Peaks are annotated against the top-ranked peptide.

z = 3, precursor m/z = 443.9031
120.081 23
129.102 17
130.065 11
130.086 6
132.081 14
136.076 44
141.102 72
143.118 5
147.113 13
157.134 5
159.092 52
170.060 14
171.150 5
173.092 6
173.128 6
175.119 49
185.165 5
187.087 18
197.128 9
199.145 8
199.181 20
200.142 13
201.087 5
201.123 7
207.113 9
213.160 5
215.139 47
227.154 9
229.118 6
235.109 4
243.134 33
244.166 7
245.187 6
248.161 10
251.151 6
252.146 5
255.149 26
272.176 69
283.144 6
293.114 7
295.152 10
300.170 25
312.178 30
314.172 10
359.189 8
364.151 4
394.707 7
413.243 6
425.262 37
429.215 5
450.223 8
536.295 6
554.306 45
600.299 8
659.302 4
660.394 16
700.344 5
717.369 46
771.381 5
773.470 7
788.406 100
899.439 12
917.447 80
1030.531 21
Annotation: 136.076 -> imm. Y; 159.092 -> imm. W; 173.092 -> internal EA-CO; 175.119 -> y1; 201.087 -> internal EA; 207.113 -> internal AY-CO; 215.139 -> internal LE-CO; 235.109 -> internal AY; 243.134 -> internal LE; 251.151 -> internal IH; 272.176 -> a2; 293.114 -> internal YE; 295.152 -> y2-NH3; 300.170 -> b2; 312.178 -> y2; 314.172 -> internal LEA; 359.189 -> y5 2+; 364.151 -> internal EAY; 394.707 -> y6 2+; 425.262 -> y3; 429.215 -> internal WLE; 450.223 -> y7-H2O 2+; 536.295 -> y4-H2O; 554.306 -> y4; 600.299 -> y9-NH3 2+; 700.344 -> y5-NH3; 717.369 -> y5; 771.381 -> y6-NH3; 788.406 -> y6; 899.439 -> y7-H2O; 917.447 -> y7; 1030.531 -> y8
Peptide call: IWLEAYEIHR
Confidence: fairly confident, 95%
Mods: none | Elemental formula: C63H92N16O16 | Calculated mass: 1328.6877 Da | Precursor error: -0.2 ppm | Share of listed intensity explained: 68% | Cleavages seen: 8 of 9 | Neutral mass: 1328.687 Da | Residues whose order the peaks leave open: I1-W2

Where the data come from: Proteins were proteolysed with trypsin. Mass spectrometer used: Orbitrap Fusion Lumos.